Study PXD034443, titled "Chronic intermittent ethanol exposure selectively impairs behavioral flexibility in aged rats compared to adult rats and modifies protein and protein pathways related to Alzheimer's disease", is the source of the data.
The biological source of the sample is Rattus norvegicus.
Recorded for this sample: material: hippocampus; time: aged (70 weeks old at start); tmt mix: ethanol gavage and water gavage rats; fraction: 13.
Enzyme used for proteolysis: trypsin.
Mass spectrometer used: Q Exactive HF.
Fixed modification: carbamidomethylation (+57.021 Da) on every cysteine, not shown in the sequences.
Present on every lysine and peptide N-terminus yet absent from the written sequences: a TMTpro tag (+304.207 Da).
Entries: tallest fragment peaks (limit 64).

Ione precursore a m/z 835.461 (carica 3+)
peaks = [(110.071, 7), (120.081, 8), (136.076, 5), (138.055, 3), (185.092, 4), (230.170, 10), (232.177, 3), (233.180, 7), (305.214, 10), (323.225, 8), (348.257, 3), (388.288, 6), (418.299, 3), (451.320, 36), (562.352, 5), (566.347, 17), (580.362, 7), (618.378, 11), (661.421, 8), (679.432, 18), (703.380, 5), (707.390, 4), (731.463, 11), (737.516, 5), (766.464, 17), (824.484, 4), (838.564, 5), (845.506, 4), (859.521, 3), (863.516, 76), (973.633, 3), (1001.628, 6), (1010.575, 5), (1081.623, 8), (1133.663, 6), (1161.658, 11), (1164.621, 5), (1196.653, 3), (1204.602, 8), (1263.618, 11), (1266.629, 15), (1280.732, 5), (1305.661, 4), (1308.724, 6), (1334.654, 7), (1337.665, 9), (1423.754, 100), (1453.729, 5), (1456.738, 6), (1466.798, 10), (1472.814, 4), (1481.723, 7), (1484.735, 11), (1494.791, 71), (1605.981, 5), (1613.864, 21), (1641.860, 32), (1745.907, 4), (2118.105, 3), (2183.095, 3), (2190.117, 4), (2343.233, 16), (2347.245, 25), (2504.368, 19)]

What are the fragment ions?
451.320 (y1), 566.347 (y2), 679.432 (y3), 766.464 (y4), 863.516 (y5), 1010.575 (y6), 1081.623 (y7), 1196.653 (y8), 737.516 (b1), 838.564 (b2), 1001.628 (b3), 1161.658 (b4), 1308.724 (b5), 1423.754 (b6), 1494.791 (b7), 1641.860 (b8), 661.421 (y3-H2O), 845.506 (y5-H2O), 703.380 (b6-H2O²⁺), 973.633 (a3), 1133.663 (a4), 1280.732 (a5), 1466.798 (a7), 1613.864 (a8), 2504.368 (prec), 185.092 (internal PS), 120.081 (immonium F), 136.076 (immonium Y), 305.214 (cleaved tag)

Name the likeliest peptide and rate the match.
KTYCFDAFPSIDK
Probability: 99%
Close rivals: n/a

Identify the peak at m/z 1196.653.
The ion observed at m/z 1196.653 is y8. It represents the last 8 residues (DAFPSIDK), charge 1+.

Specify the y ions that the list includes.
y1, y2, y3, y4, y5, y6, y7 and y8.